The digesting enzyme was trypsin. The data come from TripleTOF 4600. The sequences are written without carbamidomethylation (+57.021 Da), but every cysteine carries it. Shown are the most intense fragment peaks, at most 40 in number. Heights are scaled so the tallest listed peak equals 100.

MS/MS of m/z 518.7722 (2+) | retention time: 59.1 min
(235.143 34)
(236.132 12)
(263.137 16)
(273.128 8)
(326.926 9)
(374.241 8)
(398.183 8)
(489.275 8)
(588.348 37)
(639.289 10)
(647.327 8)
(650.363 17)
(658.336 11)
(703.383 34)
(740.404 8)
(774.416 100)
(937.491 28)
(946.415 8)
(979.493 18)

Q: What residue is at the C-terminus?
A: Arginine (R)

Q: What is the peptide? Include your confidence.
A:
* VYADVNSLR	99%

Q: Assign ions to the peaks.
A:
y4: 489.275
y5: 588.348
y6: 703.383
y7: 774.416
y8: 937.491
b2: 263.137
a2: 235.143

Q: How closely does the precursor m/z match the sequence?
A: Using the theoretical m/z of 518.7747, one obtains an error of -4.9 ppm.